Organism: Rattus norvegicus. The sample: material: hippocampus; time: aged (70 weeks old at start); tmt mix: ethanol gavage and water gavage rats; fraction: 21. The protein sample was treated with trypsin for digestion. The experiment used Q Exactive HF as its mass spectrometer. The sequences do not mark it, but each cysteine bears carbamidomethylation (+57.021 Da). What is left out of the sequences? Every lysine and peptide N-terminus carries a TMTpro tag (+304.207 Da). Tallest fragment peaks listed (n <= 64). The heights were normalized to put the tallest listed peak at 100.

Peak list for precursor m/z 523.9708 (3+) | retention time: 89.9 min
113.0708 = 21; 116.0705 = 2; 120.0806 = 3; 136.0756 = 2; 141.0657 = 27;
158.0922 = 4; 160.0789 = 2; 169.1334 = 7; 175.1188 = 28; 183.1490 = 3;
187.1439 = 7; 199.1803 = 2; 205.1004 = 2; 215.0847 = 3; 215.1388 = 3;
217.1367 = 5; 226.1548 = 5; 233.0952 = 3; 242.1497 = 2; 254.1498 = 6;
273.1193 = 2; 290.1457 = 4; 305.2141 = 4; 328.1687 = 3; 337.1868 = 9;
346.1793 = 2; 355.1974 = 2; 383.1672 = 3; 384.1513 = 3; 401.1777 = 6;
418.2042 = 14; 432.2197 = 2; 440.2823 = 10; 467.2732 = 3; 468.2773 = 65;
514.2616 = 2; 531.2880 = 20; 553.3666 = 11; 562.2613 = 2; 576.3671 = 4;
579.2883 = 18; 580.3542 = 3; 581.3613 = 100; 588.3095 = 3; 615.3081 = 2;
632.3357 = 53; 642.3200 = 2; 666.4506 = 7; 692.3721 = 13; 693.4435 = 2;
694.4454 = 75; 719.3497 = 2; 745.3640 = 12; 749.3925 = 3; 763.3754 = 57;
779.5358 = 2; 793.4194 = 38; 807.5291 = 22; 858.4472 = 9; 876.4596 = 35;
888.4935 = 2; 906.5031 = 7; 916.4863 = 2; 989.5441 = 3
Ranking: {"YIILMTLQDR": "99%"}
Elemental formula: C65[13C]7H121N15[15N]2O19S | Mass error: -1.0 ppm | Explained intensity: 74% | Bonds covered: 9 of 9 | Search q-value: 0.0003
Marked peaks: 136.0756: imm. Y, 158.0922: y1-NH3, 175.1188: y1, 187.1439: internal-TL-CO, 205.1004: internal-MT-CO, 215.0847: internal-MT-H2O, 215.1388: internal-TL, 233.0952: internal-MT, 242.1497: internal-LQ, 273.1193: y2-NH3, 290.1457: y2, 305.2141: cleaved tag, 328.1687: internal-LMT-H2O, 346.1793: internal-LMT, 401.1777: y3-NH3, 418.2042: y3, 440.2823: a1, 468.2773: b1, 514.2616: y4-NH3, 531.2880: y4, 553.3666: a2, 581.3613: b2, 615.3081: y5-NH3, 632.3357: y5, 666.4506: a3, 694.4454: b3, 745.3640: y6-H2O, 763.3754: y6, 779.5358: a4, 807.5291: b4, 858.4472: y7-H2O, 876.4596: y7, 989.5441: y8